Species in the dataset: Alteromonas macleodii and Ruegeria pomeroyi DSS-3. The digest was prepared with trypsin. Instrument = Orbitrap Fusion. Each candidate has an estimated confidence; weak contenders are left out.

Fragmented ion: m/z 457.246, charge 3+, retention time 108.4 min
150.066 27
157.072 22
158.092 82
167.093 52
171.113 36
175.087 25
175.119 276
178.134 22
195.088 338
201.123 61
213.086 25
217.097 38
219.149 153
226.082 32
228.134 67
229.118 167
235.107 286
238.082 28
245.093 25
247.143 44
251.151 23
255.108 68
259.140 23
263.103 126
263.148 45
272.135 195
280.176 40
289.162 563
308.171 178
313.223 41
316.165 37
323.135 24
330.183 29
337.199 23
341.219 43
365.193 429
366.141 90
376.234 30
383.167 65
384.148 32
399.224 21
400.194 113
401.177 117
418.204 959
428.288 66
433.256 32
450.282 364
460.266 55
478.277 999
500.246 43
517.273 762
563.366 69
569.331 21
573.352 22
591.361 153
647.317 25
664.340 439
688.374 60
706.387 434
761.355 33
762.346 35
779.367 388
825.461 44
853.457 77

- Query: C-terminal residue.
  Arginine, written R.

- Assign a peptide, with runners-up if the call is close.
  HGIGLLDFVENR 0.99

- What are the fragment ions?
  175.119 -> y1+ +R; 289.162 -> y2+ +N; 418.204 -> y3+ +E; 517.273 -> y4+ +V; 259.140 -> y4++; 664.340 -> y5+ +F; 779.367 -> y6+ +D; 195.088 -> b2+ +HG; 308.171 -> b3+ +I; 365.193 -> b4+ +G; 478.277 -> b5+ +L; 591.361 -> b6+ +L; 706.387 -> b7+ +D; 853.457 -> b8+ +F; 158.092 -> y1-NH3+; 272.135 -> y2-NH3+; 400.194 -> y3-H2O+; 401.177 -> y3-NH3+; 500.246 -> y4-NH3+; 647.317 -> y5-NH3+; 761.355 -> y6-H2O+; 762.346 -> y6-NH3+; 460.266 -> b5-H2O+; 573.352 -> b6-H2O+; 688.374 -> b7-H2O+; 167.093 -> a2+; 280.176 -> a3+; 337.199 -> a4+; 450.282 -> a5+; 563.366 -> a6+; 825.461 -> a8+; 171.113 -> internal-GI; 201.123 -> internal-LD-CO; 219.149 -> internal-FV-CO; 228.134 -> internal-GIG; 229.118 -> internal-LD; 235.107 -> internal-DF-CO; 247.143 -> internal-FV; 263.103 -> internal-DF; 341.219 -> internal-GIGL; 399.224 -> internal-GLLD

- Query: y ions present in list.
  y1, y2, y3, y4, y5 and y6.